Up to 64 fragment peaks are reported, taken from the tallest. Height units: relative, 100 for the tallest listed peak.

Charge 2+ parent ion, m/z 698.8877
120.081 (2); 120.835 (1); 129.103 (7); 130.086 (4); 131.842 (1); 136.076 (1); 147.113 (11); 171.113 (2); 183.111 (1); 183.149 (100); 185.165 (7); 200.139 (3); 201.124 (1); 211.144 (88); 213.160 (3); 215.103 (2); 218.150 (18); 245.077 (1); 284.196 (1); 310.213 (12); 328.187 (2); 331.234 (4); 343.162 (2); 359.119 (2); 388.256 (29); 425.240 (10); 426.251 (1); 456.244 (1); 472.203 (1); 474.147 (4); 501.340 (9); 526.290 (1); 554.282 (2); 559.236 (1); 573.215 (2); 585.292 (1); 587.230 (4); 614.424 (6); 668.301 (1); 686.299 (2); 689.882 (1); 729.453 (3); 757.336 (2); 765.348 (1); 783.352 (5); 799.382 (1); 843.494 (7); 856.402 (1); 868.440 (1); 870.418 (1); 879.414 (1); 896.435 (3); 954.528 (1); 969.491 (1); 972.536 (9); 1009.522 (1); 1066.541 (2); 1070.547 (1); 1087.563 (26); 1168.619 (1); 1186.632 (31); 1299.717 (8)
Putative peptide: PLVDENDLIGLAK
Chance of being right: 0.99
PTMs: none
Theoretical neutral mass: 1395.7609 Da
Precursor mass error: -0.1 ppm
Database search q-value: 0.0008
Precursor neutral mass: 1395.761 Da
Specificity: one end was not made by the enzyme
Peak assignments: 129.103 (y1-H2O); 130.086 (y1-NH3); 147.113 (y1); 171.113 (IG internal); 183.149 (a2); 185.165 (LV-CO internal); 200.139 (y2-H2O); 201.124 (y2-NH3); 211.144 (b2); 213.160 (LV internal); 215.103 (VD internal); 218.150 (y2); 245.077 (DE internal); 284.196 (LIG internal); 310.213 (b3); 328.187 (LVD internal); 331.234 (y3); 343.162 (NDL internal); 359.119 (DEN internal); 388.256 (y4); 425.240 (b4); 456.244 (NDLI internal); 472.203 (ENDL internal); 474.147 (DEND internal); 501.340 (y5); 526.290 (a5); 554.282 (b5); 614.424 (y6); 689.882 (precursor-H2O^2+); 729.453 (y7); 765.348 (b7-H2O); 783.352 (b7); 843.494 (y8); 868.440 (a8); 879.414 (b8-NH3); 896.435 (b8); 954.528 (y9-H2O); 972.536 (y9); 1009.522 (b9); 1066.541 (b10); 1087.563 (y10); 1168.619 (y11-H2O); 1186.632 (y11); 1299.717 (y12)

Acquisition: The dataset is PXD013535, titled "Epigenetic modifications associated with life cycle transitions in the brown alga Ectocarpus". Organism(s): Ectocarpus siliculosus. Sample details: strain: Ec32; material: histones from isolated nuclei; extract: acid-extracted histones, SDS-PAGE gel band, protease digest. Proteins were subjected to digestion with trypsin. Acquisition: HCD on Q Exactive HF-X.